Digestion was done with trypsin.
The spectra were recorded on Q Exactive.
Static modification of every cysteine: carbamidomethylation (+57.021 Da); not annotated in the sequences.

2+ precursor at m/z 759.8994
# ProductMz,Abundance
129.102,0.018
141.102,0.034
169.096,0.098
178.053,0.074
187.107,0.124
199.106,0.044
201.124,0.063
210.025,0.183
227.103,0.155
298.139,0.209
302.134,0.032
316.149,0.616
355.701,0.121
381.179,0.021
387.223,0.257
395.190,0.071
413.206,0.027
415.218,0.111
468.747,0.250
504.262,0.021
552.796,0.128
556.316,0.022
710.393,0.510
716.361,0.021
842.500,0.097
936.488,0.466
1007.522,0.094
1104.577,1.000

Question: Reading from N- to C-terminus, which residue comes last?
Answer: That is arginine (R).

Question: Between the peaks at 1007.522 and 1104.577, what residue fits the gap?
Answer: The gap equals 97.055 and corresponds to proline (P), which has a residue mass of 97.053.

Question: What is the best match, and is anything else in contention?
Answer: LSDVPAPEPGPGQVR
Certainty: confident

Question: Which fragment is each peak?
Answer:
ion	m/z
y11+	1104.577
b3+	316.149
y7+	710.393
y9+	936.488
a4+	387.223
y9++	468.747
b3-H2O+	298.139
int(PE)	227.103
y11++	552.796
y7++	355.701
b4+	415.218
int(PA)	169.096
y10+	1007.522
int(PAPE)	395.190
b2+	201.124
int(PE-CO)	199.106
int(PA-CO)	141.102
int(SDV)	302.134
y5+	556.316
y10++	504.262

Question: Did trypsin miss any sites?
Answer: No missed cleavages.

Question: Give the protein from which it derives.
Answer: NADPH:quinone reductase and related Zn-dependent oxidoreductase (RAM_08420, A0A9R0NT63), residues 17 to 31.